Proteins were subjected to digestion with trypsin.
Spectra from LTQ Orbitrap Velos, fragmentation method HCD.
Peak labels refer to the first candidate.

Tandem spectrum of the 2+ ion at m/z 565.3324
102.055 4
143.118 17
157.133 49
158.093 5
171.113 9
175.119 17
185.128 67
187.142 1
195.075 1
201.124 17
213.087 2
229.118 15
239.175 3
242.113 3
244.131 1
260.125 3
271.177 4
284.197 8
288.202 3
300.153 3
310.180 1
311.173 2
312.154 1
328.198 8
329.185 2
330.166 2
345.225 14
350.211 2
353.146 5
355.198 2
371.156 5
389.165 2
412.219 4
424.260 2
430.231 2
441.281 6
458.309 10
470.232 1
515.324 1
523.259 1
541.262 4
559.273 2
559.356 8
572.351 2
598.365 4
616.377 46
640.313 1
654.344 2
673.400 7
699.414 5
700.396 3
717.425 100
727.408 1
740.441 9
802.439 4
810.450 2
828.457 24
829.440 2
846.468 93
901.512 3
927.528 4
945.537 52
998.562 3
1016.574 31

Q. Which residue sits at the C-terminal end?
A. Residue: arginine (R).

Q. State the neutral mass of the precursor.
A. 1128.650 Da [(m/z − 1.00728) × 2].

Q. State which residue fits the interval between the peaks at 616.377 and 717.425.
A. They sit 101.048 apart, and that matches threonine (T) (residue mass 101.048).

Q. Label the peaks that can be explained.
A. 175.119 = y1, 288.202 = y2, 345.225 = y3, 458.309 = y4, 559.356 = y5, 616.377 = y6, 717.425 = y7, 846.468 = y8, 945.537 = y9, 1016.574 = y10, 185.128 = b2, 284.197 = b3, 158.093 = y1-NH3, 271.177 = y2-NH3, 328.198 = y3-NH3, 441.281 = y4-NH3, 598.365 = y6-H2O, 699.414 = y7-H2O, 700.396 = y7-NH3, 350.211 = y7-H2O(2+), 828.457 = y8-H2O, 829.440 = y8-NH3, 927.528 = y9-H2O, 998.562 = y10-H2O, 654.344 = b7-H2O, 157.133 = a2, 143.118 = int AV-CO, 171.113 = int AV, 201.124 = int VE-CO, 229.118 = int VE, 242.113 = int TGT-H2O, 260.125 = int TGT, 300.153 = int AVE, 312.154 = int VET-H2O, 329.185 = int GTLG, 330.166 = int VET, 389.165 = int ETGT, 102.055 = imm(E)

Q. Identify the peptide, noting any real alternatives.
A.
* LAVETGTLGIR | 0.99